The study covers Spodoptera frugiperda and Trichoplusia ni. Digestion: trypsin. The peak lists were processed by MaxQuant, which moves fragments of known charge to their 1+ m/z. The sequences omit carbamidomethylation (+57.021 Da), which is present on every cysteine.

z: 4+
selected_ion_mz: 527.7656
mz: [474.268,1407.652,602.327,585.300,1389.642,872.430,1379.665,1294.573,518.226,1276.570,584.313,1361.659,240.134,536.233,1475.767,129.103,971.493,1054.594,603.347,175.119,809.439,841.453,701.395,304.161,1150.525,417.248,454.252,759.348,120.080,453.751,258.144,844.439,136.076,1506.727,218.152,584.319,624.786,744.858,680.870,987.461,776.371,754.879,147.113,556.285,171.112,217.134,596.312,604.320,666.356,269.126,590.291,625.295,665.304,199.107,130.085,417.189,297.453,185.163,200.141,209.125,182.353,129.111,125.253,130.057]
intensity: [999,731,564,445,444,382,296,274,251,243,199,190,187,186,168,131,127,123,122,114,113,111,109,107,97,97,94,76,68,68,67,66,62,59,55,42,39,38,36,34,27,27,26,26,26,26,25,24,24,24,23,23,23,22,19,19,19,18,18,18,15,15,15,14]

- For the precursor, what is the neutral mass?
  M = (m/z − 1.00728) × 4 = 2107.033 Da.

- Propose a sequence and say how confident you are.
  EKYDPN[+0.9840]GFRDALVQGLER
Probability correct: 95%

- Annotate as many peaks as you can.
  imm F: 120.080
imm Y: 136.076
int GL: 171.112
y(1): 175.119
y(3) 2+: 209.125
b(2)-H2O: 240.134
b(2): 258.144
y(2): 304.161
y(3): 417.248
y(12) 3+: 454.252
y(4): 474.268
b(4)-H2O: 518.226
b(4): 536.233
y(5)-H2O: 584.313
y(5)-NH3: 585.300
y(5): 602.327
y(12) 2+: 680.870
y(6): 701.395
b(13)-H2O 2+: 744.858
y(15) 2+: 844.439
b(11)-H2O: 1276.570
b(11): 1294.573
a(12): 1379.665
b(12)-H2O: 1389.642
b(12): 1407.652
y(13): 1475.767
b(13): 1506.727